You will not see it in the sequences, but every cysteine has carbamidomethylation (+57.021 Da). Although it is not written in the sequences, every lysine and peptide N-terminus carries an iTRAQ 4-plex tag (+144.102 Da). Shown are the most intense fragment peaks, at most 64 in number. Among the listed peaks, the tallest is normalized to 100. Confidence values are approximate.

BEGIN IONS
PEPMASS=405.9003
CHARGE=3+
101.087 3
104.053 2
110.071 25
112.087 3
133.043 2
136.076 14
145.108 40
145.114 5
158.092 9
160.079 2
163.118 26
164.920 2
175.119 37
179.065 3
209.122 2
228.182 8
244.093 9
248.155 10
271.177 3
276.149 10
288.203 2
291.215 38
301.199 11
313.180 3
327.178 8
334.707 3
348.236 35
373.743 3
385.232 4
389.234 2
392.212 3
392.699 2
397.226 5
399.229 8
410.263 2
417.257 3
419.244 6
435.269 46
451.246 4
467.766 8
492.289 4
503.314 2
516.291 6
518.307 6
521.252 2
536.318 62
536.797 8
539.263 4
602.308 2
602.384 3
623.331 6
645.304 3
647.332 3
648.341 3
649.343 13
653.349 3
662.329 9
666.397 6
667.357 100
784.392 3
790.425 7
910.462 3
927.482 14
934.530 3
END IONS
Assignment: HKNEMLR
Chance of being right: 0.99
PTMs: only the fixed ones; Chemical formula: C46[13C]6H90N16[15N]2O13S; Monoisotopic mass: 1214.6797 Da; Precursor error: -0.6 ppm; Intensity explained: 23%; Cleavages seen: 6 of 6; From protein: ATPase family AAA domain-containing protein 3A (Atad3a, Q925I1); Residues: 181-187; Taxon: Mus musculus; Measured neutral mass: 1214.679 Da
Assigned peaks: {"145.108": "cleaved tag", "175.119": "y1", "110.071": "imm H", "158.092": "y1-17", "662.329": "y5", "399.229": "b4^2", "467.766": "y6^2", "419.244": "y3", "271.177": "y2-17", "112.087": "imm R-17", "645.304": "y5-17", "934.530": "y6", "334.707": "b3^2", "288.203": "y2", "104.053": "imm M"}

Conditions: The biological source of the sample is Mus musculus. Sample conditions: material: sperm; itraq mix: Cmtm4 knockout and wild type. Proteins were proteolysed with trypsin. Instrument | Q Exactive.